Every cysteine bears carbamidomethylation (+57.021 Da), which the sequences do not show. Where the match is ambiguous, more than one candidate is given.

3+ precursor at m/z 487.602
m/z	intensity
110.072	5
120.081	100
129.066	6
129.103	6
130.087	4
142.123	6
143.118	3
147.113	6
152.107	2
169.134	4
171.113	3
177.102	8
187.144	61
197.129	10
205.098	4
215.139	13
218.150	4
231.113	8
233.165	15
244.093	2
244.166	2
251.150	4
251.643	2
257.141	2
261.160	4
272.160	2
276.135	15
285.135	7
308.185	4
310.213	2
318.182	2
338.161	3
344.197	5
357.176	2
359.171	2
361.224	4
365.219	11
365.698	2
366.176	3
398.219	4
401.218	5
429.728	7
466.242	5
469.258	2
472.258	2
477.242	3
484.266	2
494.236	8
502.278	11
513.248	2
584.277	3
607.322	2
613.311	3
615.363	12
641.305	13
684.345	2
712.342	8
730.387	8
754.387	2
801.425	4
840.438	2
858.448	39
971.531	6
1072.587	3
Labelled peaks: 147.113 [y1 +K], 218.150 [y2 +A], 365.219 [y3 +F], 502.278 [y4 +H], 251.643 [y4^2], 615.363 [y5 +L], 308.185 [y5^2], 730.387 [y6 +D], 365.698 [y6^2], 801.425 [y7 +A], 401.218 [y7^2], 858.448 [y8 +G], 429.728 [y8^2], 971.531 [y9 +I], 1072.587 [y10 +T], 129.066 [b2 +AG], 276.135 [b3 +F], 129.103 [y1-H2O], 130.087 [y1-NH3], 484.266 [y4-H2O], 840.438 [y8-H2O], 472.258 [b5-H2O], 143.118 [internal-IG-CO], 171.113 [internal-IG], 177.102 [internal-GF-CO], 187.144 [internal-LT-CO], 197.129 [internal-LT-H2O], 205.098 [internal-GF], 215.139 [internal-LT], 233.165 [internal-FL-CO], 244.093 [internal-GAD], 251.150 [internal-LH], 257.141 [internal-HF-CO], 261.160 [internal-FL], 272.160 [internal-TIG], 285.135 [internal-HF], 318.182 [internal-GFL], 357.176 [internal-IGAD], 366.176 [internal-DLH], 398.219 [internal-LHF], 469.258 [internal-LHFA], 513.248 [internal-DLHF], 110.072 [imm. H], 120.081 [imm. F]
Assignment: AGFLTIGADLHFAK (prob. 0.99)
Formula: C69H105N17O18
From protein: Phospholipid transfer protein (PLTP, P55058)
Protein positions: 453-466
Neutral mass: 1459.784 Da

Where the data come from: Biological source: Homo sapiens. Which fragmentation method? HCD.